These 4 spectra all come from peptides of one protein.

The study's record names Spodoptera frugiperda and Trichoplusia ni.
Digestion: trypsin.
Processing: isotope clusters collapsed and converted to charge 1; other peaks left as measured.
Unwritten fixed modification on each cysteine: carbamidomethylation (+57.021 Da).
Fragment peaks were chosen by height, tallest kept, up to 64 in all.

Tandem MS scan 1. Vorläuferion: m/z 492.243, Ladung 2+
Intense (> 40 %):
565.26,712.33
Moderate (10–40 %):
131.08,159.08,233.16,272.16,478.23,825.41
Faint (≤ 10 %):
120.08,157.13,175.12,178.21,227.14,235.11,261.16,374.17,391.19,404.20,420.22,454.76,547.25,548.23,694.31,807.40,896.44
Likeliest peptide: SALFSSSER
Posterior probability: 99%
Interpreted peaks: {"imm F": 120.08, "a2": 131.08, "b2": 159.08, "y1": 175.12, "int LF-CO": 233.16, "int FS": 235.11, "int LF": 261.16, "b3": 272.16, "y3-NH3": 374.17, "y3": 391.19, "y7-H2O²⁺": 404.20, "y4": 478.23, "y5-H2O": 547.25, "y5-NH3": 548.23, "y5": 565.26, "y6-H2O": 694.31, "y6": 712.33, "y7-H2O": 807.40, "y7": 825.41, "y8": 896.44}

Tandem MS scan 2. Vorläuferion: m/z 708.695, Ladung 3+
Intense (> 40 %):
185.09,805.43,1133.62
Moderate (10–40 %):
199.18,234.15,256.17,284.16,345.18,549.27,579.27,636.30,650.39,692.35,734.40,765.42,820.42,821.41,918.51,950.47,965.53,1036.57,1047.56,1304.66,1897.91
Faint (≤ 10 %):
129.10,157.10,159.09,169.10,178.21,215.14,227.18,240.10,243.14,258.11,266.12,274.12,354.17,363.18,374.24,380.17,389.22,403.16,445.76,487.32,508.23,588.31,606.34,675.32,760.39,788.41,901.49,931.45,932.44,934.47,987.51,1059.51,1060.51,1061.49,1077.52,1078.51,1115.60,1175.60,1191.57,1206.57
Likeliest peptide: LLNQHQALEQELASWESK
Posterior probability: 99%
Interpreted peaks: {"y1-H2O": 129.10, "imm W": 159.09, "a2": 199.18, "int LE-CO": 215.14, "b2": 227.18, "y2": 234.15, "int EQ-H2O": 240.10, "int LE": 243.14, "int EQ": 258.11, "int QH": 266.12, "int SW": 274.12, "y3-H2O": 345.18, "y6²⁺": 354.17, "y3": 363.18, "int NQH": 380.17, "int SWE": 403.16, "int NQHQ": 508.23, "y4": 549.27, "b10²⁺": 588.31, "b5": 606.34, "y5": 636.30, "b6": 734.40, "b14²⁺": 788.41, "b7": 805.43, "y7": 820.42, "b8-NH3": 901.49, "b8": 918.51, "y8-H2O": 931.45, "y8-NH3": 932.44, "b9": 1047.56, "y9-H2O": 1059.51, "y9-H2O iso1": 1060.51, "y9": 1077.52, "y10": 1206.57, "b11": 1304.66, "y16": 1897.91}

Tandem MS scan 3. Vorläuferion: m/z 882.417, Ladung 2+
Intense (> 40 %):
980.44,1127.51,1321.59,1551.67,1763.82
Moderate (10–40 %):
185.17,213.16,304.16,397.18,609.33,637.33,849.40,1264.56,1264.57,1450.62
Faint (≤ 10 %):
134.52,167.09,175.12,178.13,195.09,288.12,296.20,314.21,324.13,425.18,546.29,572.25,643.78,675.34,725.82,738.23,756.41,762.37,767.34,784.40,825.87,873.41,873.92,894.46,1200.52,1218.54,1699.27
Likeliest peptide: LVTEGHFMSSEIEER
Posterior probability: 99%
Interpreted peaks: {"int GH-CO": 167.09, "y1": 175.12, "a2": 185.17, "int GH": 195.09, "b2": 213.16, "int TEG": 288.12, "b3-H2O": 296.20, "y2": 304.16, "b3": 314.21, "int TEGH": 425.18, "y4": 546.29, "a6": 609.33, "b6": 637.33, "y5": 675.34, "y12²⁺": 725.82, "a7": 756.41, "y6": 762.37, "y13-H2O²⁺": 767.34, "b7": 784.40, "y14²⁺": 825.87, "y7": 849.40, "precursor-H2O²⁺": 873.41, "y8": 980.44, "y9": 1127.51, "b11-H2O": 1200.52, "b11": 1218.54, "y10": 1264.56, "y11": 1321.59, "y12": 1450.62, "y13": 1551.67, "precursor": 1763.82}

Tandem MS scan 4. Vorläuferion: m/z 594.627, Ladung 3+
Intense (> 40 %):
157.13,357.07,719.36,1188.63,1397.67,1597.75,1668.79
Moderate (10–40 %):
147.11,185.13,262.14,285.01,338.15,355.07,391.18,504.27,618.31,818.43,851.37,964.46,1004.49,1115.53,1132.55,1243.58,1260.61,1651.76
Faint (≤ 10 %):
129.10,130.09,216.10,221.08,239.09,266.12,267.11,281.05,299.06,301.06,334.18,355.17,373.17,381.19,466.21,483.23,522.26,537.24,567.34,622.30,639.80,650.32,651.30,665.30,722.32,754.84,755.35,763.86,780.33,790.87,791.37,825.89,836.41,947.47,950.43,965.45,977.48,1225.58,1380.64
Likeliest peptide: LAAEHQQGEVTNLEDK
Posterior probability: 99%
Interpreted peaks: {"y1-H2O": 129.10, "y1-NH3": 130.09, "y1": 147.11, "a2": 157.13, "b2": 185.13, "int TN": 216.10, "y2": 262.14, "int HQ": 266.12, "int EH": 267.11, "int AEH": 338.15, "y3-H2O": 373.17, "b7-NH3²⁺": 381.19, "y3": 391.18, "int AEHQ": 466.21, "y4": 504.27, "b5": 522.26, "y5": 618.31, "b12²⁺": 639.80, "b6": 650.32, "y6": 719.36, "y13-NH3²⁺": 755.35, "y13²⁺": 763.86, "y14-NH3²⁺": 790.87, "y14-NH3²⁺ iso1": 791.37, "y7": 818.43, "y15-H2O²⁺": 825.89, "y8": 947.47, "b9": 964.46, "y9": 1004.49, "y10-NH3": 1115.53, "y10": 1132.55, "y11-NH3": 1243.58, "y11": 1260.61, "y12-NH3": 1380.64, "y12": 1397.67, "y14": 1597.75, "y15-NH3": 1651.76, "y15": 1668.79}

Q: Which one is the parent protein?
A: Spectrin beta chain, non-erythrocytic 1 isoform X1 (LOC113507246, A0A7E5WZP3, Trichoplusia ni).